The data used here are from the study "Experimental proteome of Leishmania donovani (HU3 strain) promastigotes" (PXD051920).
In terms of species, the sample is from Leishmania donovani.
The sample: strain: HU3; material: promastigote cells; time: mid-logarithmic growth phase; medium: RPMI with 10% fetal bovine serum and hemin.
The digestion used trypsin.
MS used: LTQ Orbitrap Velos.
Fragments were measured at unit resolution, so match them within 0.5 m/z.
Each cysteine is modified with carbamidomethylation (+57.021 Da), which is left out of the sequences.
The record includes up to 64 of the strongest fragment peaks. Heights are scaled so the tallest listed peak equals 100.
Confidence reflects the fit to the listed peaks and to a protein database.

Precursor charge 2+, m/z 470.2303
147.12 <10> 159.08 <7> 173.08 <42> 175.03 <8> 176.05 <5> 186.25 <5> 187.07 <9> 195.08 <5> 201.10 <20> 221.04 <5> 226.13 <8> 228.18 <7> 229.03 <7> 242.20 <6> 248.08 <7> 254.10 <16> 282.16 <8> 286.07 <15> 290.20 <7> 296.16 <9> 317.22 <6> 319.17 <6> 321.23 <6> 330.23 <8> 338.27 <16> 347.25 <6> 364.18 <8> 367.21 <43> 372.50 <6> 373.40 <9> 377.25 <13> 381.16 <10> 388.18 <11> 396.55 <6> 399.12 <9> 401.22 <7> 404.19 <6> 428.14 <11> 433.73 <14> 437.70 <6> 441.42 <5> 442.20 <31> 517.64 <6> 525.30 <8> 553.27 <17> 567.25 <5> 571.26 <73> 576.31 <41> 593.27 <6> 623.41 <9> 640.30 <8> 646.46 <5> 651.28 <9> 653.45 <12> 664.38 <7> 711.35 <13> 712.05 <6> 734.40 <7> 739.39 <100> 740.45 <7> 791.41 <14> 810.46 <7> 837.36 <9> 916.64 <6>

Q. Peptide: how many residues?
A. 9 amino acid residues.

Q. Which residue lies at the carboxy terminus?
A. R, that is, arginine.

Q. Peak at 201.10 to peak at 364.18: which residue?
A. Peak-to-peak difference 163.08; matches tyrosine (Y), residue mass 163.06.

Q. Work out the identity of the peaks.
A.
- a2, 173.08
- y1, 175.03
- b2, 201.10
- y2-H2O, 228.18
- y3, 317.22
- b3, 364.18
- y6, 576.31
- b6, 623.41
- y7, 739.39
- y7+i, 740.45

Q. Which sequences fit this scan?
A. SLYGDSAAR [0.90]

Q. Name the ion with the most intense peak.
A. The signal at m/z 739.39 corresponds to y7, namely the last 7 residues (YGDSAAR), charge 1+.

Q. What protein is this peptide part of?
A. Arginine N-methyltransferase, putative (CGC20_27380, A0A451EJR0), residues 45 to 53.

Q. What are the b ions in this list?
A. b2, b3 and b6.

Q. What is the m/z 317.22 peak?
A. m/z 317.22 is labelled y3, which refers to the last 3 residues (AAR), charge 1+.